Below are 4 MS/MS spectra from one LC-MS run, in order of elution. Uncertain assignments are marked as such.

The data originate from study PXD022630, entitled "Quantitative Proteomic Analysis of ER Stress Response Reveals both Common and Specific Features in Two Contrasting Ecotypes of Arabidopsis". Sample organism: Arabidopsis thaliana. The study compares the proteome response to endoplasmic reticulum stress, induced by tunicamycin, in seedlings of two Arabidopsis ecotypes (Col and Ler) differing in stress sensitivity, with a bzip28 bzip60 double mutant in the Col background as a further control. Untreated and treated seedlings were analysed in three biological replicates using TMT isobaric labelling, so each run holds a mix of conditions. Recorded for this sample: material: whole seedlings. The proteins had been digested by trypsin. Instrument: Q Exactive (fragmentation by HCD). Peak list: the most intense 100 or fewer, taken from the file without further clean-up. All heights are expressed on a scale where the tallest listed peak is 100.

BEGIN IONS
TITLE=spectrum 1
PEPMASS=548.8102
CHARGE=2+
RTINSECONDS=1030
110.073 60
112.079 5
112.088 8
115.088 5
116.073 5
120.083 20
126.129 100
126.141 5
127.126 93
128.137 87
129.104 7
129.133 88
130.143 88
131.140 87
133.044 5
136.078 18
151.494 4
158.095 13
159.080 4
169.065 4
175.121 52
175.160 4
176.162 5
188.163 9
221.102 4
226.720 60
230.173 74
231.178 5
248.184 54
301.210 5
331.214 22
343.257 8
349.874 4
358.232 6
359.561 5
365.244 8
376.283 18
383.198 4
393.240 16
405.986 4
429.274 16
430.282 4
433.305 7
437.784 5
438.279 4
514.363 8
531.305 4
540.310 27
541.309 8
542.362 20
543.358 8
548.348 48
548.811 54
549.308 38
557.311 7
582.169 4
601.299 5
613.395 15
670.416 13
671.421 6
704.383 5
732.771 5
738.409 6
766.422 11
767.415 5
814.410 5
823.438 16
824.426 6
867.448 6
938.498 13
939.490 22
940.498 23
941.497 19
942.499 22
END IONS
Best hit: (tmt)-YFPEGVR [0.90]
Formula: C49[13C]4H78N11[15N]O13; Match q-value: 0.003
Marked peaks: 112.088 Imm-R-NH3, 120.083 Imm-F, 126.129 reporter ion, 127.126 reporter ion, 128.137 reporter ion, 129.133 reporter ion, 130.143 reporter ion, 131.140 reporter ion, 136.078 Imm-Y, 158.095 y1-NH3, 175.121 y1, 230.173 cleaved tag, 231.178 cleaved tag isotope, 331.214 y3, 365.244 a1, 383.198 int PEGV, 393.240 b1, 540.310 b2, 541.309 b2 isotope, 548.811 parent^2, 549.308 parent^2 isotope, 557.311 y5, 704.383 y6, 823.438 b5

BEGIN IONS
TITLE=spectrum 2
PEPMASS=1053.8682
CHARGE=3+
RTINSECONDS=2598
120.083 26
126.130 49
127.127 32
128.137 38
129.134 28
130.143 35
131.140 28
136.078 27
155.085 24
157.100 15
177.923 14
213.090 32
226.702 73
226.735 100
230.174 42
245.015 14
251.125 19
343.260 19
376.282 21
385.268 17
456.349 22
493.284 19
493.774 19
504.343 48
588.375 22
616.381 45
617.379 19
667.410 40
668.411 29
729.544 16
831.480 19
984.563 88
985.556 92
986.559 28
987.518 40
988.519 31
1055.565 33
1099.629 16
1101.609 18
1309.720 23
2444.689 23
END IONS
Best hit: (tmt)-IIC(cam)PGC(cam)GIFMQDNDPDLPGYYQK(tmt) [0.90]
Formula: C135[13C]8H217N31[15N]2O41S3; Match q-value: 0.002
Marked peaks: 120.083 Imm-F, 126.130 reporter ion, 127.127 reporter ion, 128.137 reporter ion, 129.134 reporter ion, 130.143 reporter ion, 131.140 reporter ion, 136.078 Imm-Y, 155.085 int PG, 213.090 int DP, 230.174 cleaved tag, 343.260 b1, 376.282 y1, 456.349 b2, 504.343 y2, 616.381 b3, 617.379 b3 isotope, 667.410 y3, 668.411 y3 isotope, 984.563 y6, 985.556 y6 isotope, 986.559 y6 2nd isotope, 987.518 b7, 988.519 b7 isotope, 1309.720 y9

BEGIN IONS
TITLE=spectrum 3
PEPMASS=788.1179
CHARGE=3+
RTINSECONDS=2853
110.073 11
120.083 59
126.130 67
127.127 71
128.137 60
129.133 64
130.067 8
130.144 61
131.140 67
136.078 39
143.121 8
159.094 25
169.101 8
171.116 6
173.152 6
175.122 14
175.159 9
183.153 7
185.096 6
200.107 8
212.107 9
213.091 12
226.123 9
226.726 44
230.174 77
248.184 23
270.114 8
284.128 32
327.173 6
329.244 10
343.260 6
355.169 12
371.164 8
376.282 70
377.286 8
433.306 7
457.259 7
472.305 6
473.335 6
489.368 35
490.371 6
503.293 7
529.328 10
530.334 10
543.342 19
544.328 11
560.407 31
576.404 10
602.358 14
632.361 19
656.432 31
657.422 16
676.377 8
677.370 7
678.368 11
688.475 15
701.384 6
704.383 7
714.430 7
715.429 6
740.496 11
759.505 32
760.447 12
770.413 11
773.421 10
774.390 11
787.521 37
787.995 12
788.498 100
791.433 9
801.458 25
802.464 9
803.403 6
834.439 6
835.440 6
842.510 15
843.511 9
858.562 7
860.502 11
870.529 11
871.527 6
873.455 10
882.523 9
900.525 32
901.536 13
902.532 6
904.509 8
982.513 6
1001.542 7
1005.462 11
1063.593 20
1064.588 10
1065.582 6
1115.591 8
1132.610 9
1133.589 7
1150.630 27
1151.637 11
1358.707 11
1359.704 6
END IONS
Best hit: (tmt)-WQIGSVYSPADAVAQALK(tmt) [0.90]; or (tmt)-WQIGSVYSPADAVAQAIK(tmt) [0.10]
Formula: C103[13C]8H174N24[15N]2O30
Marked peaks for the leading candidate: 126.130 reporter ion, 127.127 reporter ion, 128.137 reporter ion, 129.133 reporter ion, 130.144 reporter ion, 131.140 reporter ion, 136.078 Imm-Y, 159.094 Imm-W, 230.174 cleaved tag, 284.128 int PAD, 355.169 int PADA, 371.164 int SPAD, 376.282 y1, 377.286 y1 isotope, 489.368 y2, 490.371 y2 isotope, 560.407 y3, 688.475 y4, 714.430 b4, 759.505 y5, 801.458 b5, 802.464 b5 isotope, 882.523 b6-H2O, 900.525 b6, 901.536 b6 isotope, 902.532 b6 2nd isotope, 1063.593 b7, 1064.588 b7 isotope, 1065.582 b7 2nd isotope, 1132.610 b8-H2O, 1133.589 b8-NH3, 1150.630 b8, 1151.637 b8 isotope

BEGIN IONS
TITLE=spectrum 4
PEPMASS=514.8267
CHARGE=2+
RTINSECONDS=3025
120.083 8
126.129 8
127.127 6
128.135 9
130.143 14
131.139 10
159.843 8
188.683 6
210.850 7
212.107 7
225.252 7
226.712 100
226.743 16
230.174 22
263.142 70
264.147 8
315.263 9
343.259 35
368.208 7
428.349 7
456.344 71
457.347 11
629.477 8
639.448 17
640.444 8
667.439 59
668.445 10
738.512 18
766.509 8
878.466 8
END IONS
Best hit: not identified